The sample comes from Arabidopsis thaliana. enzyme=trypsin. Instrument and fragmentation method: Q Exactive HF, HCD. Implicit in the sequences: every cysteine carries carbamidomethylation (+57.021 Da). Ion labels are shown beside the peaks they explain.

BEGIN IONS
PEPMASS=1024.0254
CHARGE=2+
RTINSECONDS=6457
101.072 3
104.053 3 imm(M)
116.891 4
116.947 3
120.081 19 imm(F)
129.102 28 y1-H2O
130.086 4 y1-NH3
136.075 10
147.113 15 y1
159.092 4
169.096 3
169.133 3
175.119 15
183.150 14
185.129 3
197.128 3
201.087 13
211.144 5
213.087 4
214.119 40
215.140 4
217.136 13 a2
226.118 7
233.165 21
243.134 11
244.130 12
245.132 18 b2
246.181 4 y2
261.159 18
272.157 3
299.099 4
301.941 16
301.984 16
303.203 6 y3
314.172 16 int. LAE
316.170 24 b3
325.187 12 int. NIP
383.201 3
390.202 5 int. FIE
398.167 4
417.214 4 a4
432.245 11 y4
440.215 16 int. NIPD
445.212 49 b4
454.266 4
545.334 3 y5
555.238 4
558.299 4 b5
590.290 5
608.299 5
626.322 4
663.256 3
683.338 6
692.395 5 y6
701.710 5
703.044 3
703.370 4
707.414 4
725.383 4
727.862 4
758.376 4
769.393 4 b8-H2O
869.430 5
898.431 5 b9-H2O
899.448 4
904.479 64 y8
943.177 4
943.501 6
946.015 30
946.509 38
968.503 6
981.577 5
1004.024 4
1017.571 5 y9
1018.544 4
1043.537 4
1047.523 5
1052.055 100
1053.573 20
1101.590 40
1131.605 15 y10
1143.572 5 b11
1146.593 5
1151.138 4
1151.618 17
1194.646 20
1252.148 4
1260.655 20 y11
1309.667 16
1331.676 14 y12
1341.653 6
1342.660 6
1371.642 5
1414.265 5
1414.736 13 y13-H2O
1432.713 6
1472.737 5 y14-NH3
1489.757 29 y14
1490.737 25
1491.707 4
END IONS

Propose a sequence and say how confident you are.
MLAEIGTAENIPDFIEGVK
Est. probability: 99%

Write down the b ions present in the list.
b2, b3, b4, b5 and b11.

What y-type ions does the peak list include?
y1, y2, y3, y4, y5, y6, y8, y9, y10, y11, y12 and y14.

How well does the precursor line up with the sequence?
The error is +0.9 ppm relative to the theoretical m/z of 1024.0244.